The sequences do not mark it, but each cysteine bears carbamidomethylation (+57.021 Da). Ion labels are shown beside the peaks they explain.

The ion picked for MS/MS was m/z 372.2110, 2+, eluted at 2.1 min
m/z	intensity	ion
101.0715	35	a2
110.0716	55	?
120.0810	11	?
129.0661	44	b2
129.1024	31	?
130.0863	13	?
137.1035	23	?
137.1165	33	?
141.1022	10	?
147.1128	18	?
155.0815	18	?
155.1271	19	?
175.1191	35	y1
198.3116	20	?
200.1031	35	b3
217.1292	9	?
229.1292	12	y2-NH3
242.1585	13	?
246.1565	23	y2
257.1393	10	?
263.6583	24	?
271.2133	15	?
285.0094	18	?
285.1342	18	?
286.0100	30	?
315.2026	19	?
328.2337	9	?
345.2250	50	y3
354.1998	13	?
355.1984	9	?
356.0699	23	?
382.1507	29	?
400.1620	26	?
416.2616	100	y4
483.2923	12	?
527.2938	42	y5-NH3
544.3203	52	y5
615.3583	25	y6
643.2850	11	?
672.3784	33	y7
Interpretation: AGAQAVAR - almost certain, 99%
Modified residues: none | Formula: C30H54N12O10 | Calculated monoisotopic mass: 742.4086 Da | Precursor neutral mass: 742.407 Da

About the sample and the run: Species of origin: Homo sapiens. Conditions of this sample: strain: HEK293; material: cells; extract: total proteome; method: SILAC labelling; fraction: 11. The protease here was trypsin. Fragmentation method: HCD.